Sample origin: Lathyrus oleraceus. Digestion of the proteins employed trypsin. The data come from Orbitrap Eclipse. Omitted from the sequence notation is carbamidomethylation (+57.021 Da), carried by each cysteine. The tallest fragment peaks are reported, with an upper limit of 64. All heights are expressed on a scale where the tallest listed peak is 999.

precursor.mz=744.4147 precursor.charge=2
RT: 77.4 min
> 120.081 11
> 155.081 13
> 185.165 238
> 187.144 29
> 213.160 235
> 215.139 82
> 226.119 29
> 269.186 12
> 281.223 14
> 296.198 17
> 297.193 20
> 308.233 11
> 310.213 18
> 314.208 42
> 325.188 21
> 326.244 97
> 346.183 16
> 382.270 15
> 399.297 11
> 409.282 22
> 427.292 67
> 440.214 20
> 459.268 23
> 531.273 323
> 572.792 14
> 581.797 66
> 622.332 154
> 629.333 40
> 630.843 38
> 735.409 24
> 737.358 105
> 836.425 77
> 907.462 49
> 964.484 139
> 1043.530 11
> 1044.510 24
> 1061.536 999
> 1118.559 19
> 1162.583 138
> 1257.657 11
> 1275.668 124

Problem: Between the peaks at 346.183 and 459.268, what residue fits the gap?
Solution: Gap of 113.085 observed, consistent with residue mass 113.084 for leucine or isoleucine (L/I).

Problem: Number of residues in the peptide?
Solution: A total of 14 residues.

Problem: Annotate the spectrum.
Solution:
155.081 internal PG
185.165 a(2)
187.144 internal LT-CO
213.160 b(2)
215.139 internal LT
226.119 internal PGA
296.198 internal VLT-H2O
308.233 b(3)-H2O
314.208 internal VLT
325.188 internal PGAV
326.244 b(3)
346.183 y(3)
399.297 a(4)
409.282 b(4)-H2O
427.292 b(4)
440.214 internal PGAVD
459.268 y(4)
531.273 y(10)++
572.792 y(11)-H2O++
581.797 y(11)++
622.332 y(5)
629.333 y(12)-H2O++
735.409 p-H2O++
737.358 y(6)
836.425 y(7)
907.462 y(8)
964.484 y(9)
1043.530 y(10)-H2O
1044.510 y(10)-NH3
1061.536 y(10)
1162.583 y(11)
1257.657 y(12)-H2O
1275.668 y(12)

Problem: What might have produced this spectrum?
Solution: IVLTPGAVDYLNGR
Confidence: 99%

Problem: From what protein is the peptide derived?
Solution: Large ribosomal subunit protein uL4c (KIW84_046333, A0A9D4XMU7, Pisum sativum), residues 248 to 261.

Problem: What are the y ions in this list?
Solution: y3, y4, y5, y6, y7, y8, y9, y10, y11 and y12.

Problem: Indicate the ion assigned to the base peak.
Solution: Peak m/z 1061.536 -> y(10): the last 10 residues (PGAVDYLNGR), charge 1+.

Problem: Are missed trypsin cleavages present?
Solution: Missed sites: 0.